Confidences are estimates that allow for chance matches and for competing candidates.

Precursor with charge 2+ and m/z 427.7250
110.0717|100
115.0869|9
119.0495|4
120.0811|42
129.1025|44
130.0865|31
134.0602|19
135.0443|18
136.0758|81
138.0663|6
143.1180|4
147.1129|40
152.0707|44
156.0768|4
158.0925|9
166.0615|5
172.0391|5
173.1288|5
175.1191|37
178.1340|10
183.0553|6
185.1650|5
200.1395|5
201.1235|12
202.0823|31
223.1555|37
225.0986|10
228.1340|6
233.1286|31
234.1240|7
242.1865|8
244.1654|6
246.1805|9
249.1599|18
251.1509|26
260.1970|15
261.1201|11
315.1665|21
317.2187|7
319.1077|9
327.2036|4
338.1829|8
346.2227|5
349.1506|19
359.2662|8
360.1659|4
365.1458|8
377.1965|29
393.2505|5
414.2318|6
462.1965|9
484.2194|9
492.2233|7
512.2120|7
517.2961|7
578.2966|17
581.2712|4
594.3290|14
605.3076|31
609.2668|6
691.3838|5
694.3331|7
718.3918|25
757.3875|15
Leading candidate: PYSNFVK
Estimated confidence: 98%
Mods: none | Molecular formula: C41H59N9O11 | Observed mass: 853.435 Da
Peaks accounted for: [(120.0811, "Imm-F"), (129.1025, "y1-H2O"), (130.0865, "y1-NH3"), (136.0758, "Imm-Y"), (147.1129, "y1"), (233.1286, "a2"), (246.1805, "y2"), (261.1201, "b2"), (349.1506, "internal SNF"), (365.1458, "internal YSN"), (393.2505, "y3"), (462.1965, "b4"), (512.2120, "internal YSNF"), (581.2712, "a5"), (594.3290, "y5"), (609.2668, "b5"), (757.3875, "y6")]

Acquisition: The study's record names Spodoptera frugiperda and Trichoplusia ni. Experimental condition: strain: Sf21; material: cells; extract: tryptic peptides, high pH reversed-phase prefractionated; method: MaxQuant Andromeda peak list, HCD FTMS. Cleavage enzyme: trypsin. Fragments with a clear isotope pattern were recalculated as singly charged ions.